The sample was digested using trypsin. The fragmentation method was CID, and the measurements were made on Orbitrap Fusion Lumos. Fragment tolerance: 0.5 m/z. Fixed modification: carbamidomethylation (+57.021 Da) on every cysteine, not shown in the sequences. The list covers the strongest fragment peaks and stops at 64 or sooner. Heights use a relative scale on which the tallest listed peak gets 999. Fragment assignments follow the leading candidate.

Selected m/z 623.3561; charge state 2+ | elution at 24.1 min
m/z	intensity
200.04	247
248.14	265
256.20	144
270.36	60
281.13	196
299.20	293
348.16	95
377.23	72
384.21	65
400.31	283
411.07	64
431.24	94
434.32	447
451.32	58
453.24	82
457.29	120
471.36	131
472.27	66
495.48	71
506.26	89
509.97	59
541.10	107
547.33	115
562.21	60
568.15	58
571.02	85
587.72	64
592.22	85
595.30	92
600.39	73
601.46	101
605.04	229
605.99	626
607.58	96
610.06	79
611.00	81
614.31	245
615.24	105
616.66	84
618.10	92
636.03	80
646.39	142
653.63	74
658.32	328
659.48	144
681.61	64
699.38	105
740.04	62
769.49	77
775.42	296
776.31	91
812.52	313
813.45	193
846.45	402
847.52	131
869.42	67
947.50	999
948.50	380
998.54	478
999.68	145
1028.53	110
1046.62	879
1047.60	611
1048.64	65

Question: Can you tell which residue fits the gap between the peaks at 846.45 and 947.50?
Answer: Peak-to-peak difference 101.05; matches threonine (T), residue mass 101.05.

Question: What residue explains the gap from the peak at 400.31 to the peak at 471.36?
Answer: Delta = 71.05; match: alanine (A) (residue mass 71.04).

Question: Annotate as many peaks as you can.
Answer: 248.14: y2 +TK, 377.23: y3 +E, 434.32: y4 +G, 547.33: y5 +L, 646.39: y6 +V, 775.42: y7 +E, 846.45: y8 +A, 947.50: y9 +T, 1046.62: y10 +V, 200.04: b2 +AK, 299.20: b3 +V, 400.31: b4 +T, 471.36: b5 +A, 600.39: b6 +E, 699.38: b7 +V, 812.52: b8 +L, 869.42: b9 +G, 998.54: b10 +E, 1028.53: y10-18, 281.13: b3-18, 453.24: b5-18, 614.31: prec-18^2, 776.31: y7 isotope, 813.45: b8 isotope, 847.52: y8 isotope, 948.50: y9 isotope, 999.68: b10 isotope, 1047.60: y10 isotope

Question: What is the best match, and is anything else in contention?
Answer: AKVTAEVLGETK
Conf.: near certain
Not ruled out: none

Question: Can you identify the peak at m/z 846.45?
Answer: The signal at m/z 846.45 is annotated y8: the last 8 residues (AEVLGETK), charge 1+.

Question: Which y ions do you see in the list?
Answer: y2, y3, y4, y5, y6, y7, y8, y9 and y10.